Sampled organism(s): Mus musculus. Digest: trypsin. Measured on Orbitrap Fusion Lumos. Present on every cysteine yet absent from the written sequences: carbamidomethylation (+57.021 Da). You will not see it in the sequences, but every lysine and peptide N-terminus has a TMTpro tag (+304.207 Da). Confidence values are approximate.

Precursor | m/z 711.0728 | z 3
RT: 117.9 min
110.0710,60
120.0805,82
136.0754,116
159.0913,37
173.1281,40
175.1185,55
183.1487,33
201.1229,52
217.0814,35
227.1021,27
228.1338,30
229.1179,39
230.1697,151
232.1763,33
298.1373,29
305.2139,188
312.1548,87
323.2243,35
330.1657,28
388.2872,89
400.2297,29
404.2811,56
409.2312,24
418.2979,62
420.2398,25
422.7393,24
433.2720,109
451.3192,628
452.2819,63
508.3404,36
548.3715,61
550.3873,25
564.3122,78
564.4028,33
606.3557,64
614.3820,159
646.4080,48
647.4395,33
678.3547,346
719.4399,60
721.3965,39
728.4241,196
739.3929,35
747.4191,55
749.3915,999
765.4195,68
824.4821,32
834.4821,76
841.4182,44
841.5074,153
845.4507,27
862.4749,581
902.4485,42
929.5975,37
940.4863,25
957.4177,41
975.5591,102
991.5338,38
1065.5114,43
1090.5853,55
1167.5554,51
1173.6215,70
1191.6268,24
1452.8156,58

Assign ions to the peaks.
451.3192  y1
614.3820  y2
728.4241  y3
841.5074  y4
433.2720  b1
564.3122  b2
678.3547  b3
749.3915  b4
862.4749  b5
975.5591  b6
1090.5853  b7
1191.6268  b8
824.4821  y4-NH3
845.4507  b5-NH3
1173.6215  b8-H2O
721.3965  a4
834.4821  a5
173.1281  internal-TV-CO
201.1229  internal-TV
217.0814  internal-DT
228.1338  internal-IN
229.1179  internal-ID
312.1548  internal-IDT-H2O
330.1657  internal-IDT
136.0754  Imm-Y
305.2139  whole tag

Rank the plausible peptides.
{"QMNAIIDTVINYK": 0.99}

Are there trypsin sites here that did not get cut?
None were missed.

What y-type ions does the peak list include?
y1, y2, y3 and y4.